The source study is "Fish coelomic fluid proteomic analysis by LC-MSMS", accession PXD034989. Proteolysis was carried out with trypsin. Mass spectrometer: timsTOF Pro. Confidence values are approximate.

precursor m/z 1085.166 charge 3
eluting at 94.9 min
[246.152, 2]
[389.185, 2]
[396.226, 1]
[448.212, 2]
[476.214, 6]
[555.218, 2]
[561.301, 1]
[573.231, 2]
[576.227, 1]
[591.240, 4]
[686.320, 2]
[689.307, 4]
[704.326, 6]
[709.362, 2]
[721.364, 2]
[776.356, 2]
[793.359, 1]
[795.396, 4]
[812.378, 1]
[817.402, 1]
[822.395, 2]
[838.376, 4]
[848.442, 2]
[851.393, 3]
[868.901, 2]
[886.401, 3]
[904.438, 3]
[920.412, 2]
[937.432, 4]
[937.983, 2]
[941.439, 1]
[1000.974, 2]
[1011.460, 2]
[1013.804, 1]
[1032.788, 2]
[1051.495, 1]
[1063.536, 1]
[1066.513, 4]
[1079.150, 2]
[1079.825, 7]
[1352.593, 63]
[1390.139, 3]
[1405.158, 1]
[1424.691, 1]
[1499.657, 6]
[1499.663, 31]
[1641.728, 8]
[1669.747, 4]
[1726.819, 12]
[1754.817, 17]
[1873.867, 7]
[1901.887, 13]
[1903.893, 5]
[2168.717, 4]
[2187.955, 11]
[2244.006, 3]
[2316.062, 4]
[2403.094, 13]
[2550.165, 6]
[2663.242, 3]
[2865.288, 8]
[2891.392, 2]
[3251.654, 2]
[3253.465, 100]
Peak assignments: 246.152 y2 | 389.185 b4 | 448.212 y4 | 476.214 b5 | 561.301 y5 | 573.231 b6-H2O | 591.240 b6 | 686.320 b7-H2O | 689.307 internal-PNFC(cam)GI | 704.326 b7 | 795.396 y7 | 812.378 b15-H2O²⁺ | 851.393 b8 | 868.901 b16-H2O²⁺ | 920.412 b9-H2O | 1011.460 y9 | 1066.513 b10 | 1079.150 parent-H2O³⁺ | 1352.593 y12 | 1424.691 b13 | 1499.663 y13 | 1641.728 b15 | 1669.747 y15 | 1726.819 a16 | 1754.817 b16 | 1901.887 b17 | 2187.955 y19 | 2316.062 y20 | 2403.094 y21 | 2550.165 y22 | 2663.242 y23 | 2865.288 y25 | 3253.465 parent
Best hit: SMGLSDLFSKPNFC(cam)GIFPEDSESFISDAR, 99%
Elemental formula: C143H213N35O48S2
Explained intensity: 81%
Backbone bonds with an ion: 17 of 28
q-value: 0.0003
Order not shown by the fragments: S1-L4, P11-F13, P18-D20, S21-E22, S23-F24, S26-D27, A28-R29